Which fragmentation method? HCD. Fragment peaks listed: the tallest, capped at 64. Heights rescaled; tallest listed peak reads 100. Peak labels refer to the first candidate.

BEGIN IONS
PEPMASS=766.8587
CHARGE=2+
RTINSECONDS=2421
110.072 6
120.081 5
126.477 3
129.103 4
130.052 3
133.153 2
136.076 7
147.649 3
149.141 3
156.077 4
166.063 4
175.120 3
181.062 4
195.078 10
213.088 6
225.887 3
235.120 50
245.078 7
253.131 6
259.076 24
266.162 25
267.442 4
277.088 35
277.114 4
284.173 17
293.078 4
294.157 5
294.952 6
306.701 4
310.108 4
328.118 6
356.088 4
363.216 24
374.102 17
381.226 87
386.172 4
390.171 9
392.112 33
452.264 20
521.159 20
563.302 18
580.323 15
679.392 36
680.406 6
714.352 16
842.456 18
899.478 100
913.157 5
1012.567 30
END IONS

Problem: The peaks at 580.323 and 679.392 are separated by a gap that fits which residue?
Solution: Measured gap 99.069 versus residue mass 99.068: a match to valine (V).

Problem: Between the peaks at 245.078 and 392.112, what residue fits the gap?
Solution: Observed difference: 147.034. Matching residue: methionine (M) with oxidation. Residue mass: 147.035.

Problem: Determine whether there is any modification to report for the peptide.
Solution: Yes, it carries oxidation on M3.

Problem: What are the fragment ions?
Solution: 284.173 [y2 +HK] | 381.226 [y3 +P] | 452.264 [y4 +A] | 580.323 [y5 +Q] | 679.392 [y6 +V] | 842.456 [y7 +Y] | 899.478 [y8 +G] | 1012.567 [y9 +L] | 245.078 [b2 +DE] | 392.112 [b3 +M(+15.99)] | 521.159 [b4 +E] | 129.103 [y1-H2O] | 266.162 [y2-H2O] | 363.216 [y3-H2O] | 563.302 [y5-NH3] | 328.118 [b3-CH4SO] | 374.102 [b3-H2O] | 235.120 [PH internal] | 259.076 [EM(+15.99)-H2O internal] | 277.088 [EM(+15.99) internal] | 390.171 [M(+15.99)EL internal] | 110.072 [imm(H)] | 136.076 [imm(Y)]

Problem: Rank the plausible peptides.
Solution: DEM(+15.99)ELGYVQAPHK (prob. 0.99)

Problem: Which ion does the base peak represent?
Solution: That peak, m/z 899.478, is y8: the last 8 residues (GYVQAPHK), charge 1+.

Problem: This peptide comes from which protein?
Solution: Protein-arginine deiminase type-3 (PADI3, Q9ULW8), residues 350 to 362.

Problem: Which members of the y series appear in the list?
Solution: y2, y3, y4, y5, y6, y7, y8 and y9.

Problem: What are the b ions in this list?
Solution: b2, b3 and b4.